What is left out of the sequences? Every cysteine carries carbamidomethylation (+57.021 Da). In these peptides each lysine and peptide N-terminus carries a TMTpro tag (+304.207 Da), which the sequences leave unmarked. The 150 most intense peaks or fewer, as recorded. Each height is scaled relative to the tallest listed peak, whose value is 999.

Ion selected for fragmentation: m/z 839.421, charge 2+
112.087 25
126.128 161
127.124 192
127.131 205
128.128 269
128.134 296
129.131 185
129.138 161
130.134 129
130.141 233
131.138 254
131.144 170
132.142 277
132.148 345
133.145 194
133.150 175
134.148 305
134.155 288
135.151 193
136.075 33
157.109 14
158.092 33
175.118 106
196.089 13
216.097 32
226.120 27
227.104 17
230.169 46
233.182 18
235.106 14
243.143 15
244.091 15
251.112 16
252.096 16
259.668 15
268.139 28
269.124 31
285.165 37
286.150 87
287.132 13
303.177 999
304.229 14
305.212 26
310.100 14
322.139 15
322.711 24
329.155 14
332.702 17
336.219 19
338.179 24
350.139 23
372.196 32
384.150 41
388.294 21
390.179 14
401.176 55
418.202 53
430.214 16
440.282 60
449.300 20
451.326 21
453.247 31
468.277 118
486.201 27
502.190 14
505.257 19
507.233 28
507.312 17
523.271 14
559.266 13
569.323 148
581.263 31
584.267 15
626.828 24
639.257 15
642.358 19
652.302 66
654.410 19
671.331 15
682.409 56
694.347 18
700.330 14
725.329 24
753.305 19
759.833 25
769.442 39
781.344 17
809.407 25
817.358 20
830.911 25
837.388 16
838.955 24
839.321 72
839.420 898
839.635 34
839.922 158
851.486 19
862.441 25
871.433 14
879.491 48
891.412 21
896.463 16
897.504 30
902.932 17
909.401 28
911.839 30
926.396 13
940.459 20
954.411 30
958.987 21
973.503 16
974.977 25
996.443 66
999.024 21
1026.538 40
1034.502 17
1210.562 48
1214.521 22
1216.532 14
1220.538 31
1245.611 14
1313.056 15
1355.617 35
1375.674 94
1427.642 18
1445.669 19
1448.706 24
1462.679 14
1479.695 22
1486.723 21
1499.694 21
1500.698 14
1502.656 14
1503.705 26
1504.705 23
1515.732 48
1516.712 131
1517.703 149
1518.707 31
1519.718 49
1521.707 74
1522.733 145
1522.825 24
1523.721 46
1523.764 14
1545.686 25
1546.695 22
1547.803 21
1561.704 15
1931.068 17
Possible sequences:
1) YTISQEAYDQR - almost certain, 99%
PTMs: only the fixed ones; Matched intensity: 75%; Cleavages seen: 10 of 10; Species: Homo sapiens; Observed mass: 1676.827 Da
Labelled peaks:
ion	m/z
y(2)	303.177
p 2+	839.420
reporter ion	132.148
reporter ion	134.148
reporter ion	128.134
reporter ion	134.155
reporter ion	132.142
reporter ion	128.128
reporter ion	131.138
reporter ion	130.141
reporter ion	127.131
reporter ion	133.145
reporter ion	135.151
reporter ion	127.124
reporter ion	129.131
reporter ion	133.150
reporter ion	131.144
reporter ion	126.128
reporter ion	129.138
p 2+ isotope	839.922
b(2)	569.323
reporter ion	130.134
b(1)	468.277
y(1)	175.118
b(9)	1375.674
y(2)-NH3	286.150
y(8)	996.443
y(5)	652.302
a(1)	440.282
b(3)	682.409
y(3)-NH3	401.176
y(3)	418.202
b(5)-H2O	879.491
y(10)	1210.562
b(6)	1026.538
b(4)	769.442
y(2)-H2O	285.165
y(1)-NH3	158.092
imm(Y)	136.075
int. SQ	216.097
y(4)	581.263
b(5)	897.504
y(7)	909.401
whole tag	305.212
b(10)	1503.705
imm(R-NH3)	112.087
p-NH3 2+	830.911
b(10) isotope	1504.705
a(3)	654.410
y(6)	781.344
int. DQ	244.091
int. AY	235.106
y(1)-H2O	157.109

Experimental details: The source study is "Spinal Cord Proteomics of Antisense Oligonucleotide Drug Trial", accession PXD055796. The biological source of the sample is Homo sapiens. The sample: run type: fraction series; material: spinal cord tissue; extract: high-pH reversed-phase peptide fraction; fraction: 55. Digestion protease: trypsin. Recorded with HCD fragmentation (instrument: Orbitrap Astral).